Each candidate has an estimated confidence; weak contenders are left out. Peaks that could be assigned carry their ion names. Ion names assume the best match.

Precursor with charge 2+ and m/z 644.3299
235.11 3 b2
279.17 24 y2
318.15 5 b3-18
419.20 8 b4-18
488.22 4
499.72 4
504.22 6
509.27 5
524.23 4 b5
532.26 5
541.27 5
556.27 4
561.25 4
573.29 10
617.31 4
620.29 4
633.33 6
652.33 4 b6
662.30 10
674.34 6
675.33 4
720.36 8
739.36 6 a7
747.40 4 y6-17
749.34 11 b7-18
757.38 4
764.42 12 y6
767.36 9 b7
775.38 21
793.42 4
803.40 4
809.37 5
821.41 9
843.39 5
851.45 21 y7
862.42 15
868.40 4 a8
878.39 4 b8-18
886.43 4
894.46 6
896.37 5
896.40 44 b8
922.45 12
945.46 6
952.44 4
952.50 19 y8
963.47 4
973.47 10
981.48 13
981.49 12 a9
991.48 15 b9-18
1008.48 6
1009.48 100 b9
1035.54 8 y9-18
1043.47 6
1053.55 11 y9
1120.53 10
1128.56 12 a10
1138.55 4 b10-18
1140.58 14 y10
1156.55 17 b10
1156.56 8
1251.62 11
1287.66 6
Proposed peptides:
  FSTTSKDELFL (confidence 99%)
Monoisotopic mass: 1286.6394 Da; Mass error: +4.5 ppm; Matched intensity: 59%; Bond coverage: 10 of 10; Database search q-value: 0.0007; Measured neutral mass: 1286.645 Da; Residues the ladder does not order: none

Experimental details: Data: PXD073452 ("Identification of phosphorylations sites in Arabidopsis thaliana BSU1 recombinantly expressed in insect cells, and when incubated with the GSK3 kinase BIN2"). Source organism: Arabidopsis thaliana. Digestion enzyme: chymotrypsin.